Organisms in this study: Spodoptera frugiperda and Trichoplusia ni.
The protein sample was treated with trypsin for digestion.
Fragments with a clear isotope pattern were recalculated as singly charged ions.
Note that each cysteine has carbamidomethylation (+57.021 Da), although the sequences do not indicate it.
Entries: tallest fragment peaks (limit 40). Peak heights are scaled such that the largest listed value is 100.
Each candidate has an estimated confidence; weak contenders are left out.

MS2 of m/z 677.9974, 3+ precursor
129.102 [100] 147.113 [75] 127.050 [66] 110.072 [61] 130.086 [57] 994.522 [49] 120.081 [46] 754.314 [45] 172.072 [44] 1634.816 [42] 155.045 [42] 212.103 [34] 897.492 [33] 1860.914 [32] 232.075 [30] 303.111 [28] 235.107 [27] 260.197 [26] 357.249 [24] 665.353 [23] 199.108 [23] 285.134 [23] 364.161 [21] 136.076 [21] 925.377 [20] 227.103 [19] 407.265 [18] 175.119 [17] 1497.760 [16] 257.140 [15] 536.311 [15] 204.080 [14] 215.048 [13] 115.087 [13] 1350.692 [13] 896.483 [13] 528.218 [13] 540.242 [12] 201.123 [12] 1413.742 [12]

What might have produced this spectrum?
GNPEHFNEISNKEEFLK (almost certain, 99%)

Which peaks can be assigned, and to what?
147.11 → y1
260.20 → y2
407.27 → y3
536.31 → y4
665.35 → y5
994.52 → y8
1350.69 → y11
1497.76 → y12
1634.82 → y13
1860.91 → y15
172.07 → b2
925.38 → b8
129.10 → y1-H2O
130.09 → y1-NH3
155.05 → b2-NH3
199.11 → internal-PE-CO
201.12 → internal-IS
212.10 → internal-NP
227.10 → internal-PE
257.14 → internal-HF-CO
285.13 → internal-HF
364.16 → internal-PEH
528.22 → internal-EHFN
754.31 → internal-PEHFNE
110.07 → immonium H
120.08 → immonium F

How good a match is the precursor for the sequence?
Theory gives m/z 677.9972; the error is then +0.3 ppm.

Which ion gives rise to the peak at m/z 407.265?
Assignment for m/z 407.265: y3, i.e. the last 3 residues (FLK), charge 1+.